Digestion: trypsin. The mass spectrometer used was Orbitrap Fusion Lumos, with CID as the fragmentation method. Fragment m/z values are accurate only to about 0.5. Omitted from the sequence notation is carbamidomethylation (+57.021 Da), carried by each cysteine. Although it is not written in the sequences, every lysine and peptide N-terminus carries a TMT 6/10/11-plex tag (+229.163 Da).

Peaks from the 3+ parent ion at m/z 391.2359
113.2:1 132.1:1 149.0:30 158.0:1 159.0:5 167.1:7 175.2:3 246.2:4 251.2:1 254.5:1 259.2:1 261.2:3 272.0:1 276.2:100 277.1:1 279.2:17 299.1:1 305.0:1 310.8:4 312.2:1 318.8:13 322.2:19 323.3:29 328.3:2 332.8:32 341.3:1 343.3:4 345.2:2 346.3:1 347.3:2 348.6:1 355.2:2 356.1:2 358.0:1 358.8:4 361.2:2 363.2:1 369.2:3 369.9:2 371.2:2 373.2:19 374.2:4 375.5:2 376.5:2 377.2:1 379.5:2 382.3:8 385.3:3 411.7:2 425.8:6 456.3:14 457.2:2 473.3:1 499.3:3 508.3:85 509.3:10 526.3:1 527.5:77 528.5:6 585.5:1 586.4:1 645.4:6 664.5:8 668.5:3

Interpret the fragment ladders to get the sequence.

From precursor m/z 391.2359 and charge 3+, the neutral mass comes to 1170.686 Da.

y series (read from the C-terminus; start 19.018, water plus a proton):
y1 175.2: +156.2 = R
y2 322.2: +147.0 = F
y3 508.3: +186.1 = W
y4 645.4: +137.1 = H
Last y ion to MH+: 526.3 = a gap that fits C(+57.02) + H, after taking off the terminal +229.16 (order open)

b fragments, read from the N-terminus, starting with one proton (1.007):
b1 343.3: +342.3 = L/I with the terminal +229.16
b2 456.3: +113.0 = L/I
b3 527.5: +71.2 = A
b4 664.5: +137.0 = H
What remains between the final b ion and the whole peptide (MH+, less water)? 489.2 = a gap that this step does not resolve

The match is the peptide LIAHWFR. Its calculated mass is 1170.686 Da. Telling L from I takes more than these masses.

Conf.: almost certain
What each peak is: 175.2 = y1; 322.2 = y2; 508.3 = y3; 645.4 = y4; 323.3 = y4^2+; 358.8 = y5^2+; 343.3 = b1; 456.3 = b2; 527.5 = b3; 664.5 = b4; 332.8 = b4^2+; 425.8 = b5^2+; 457.2 = b2 iso1; 509.3 = y3 iso1; 528.5 = b3 iso1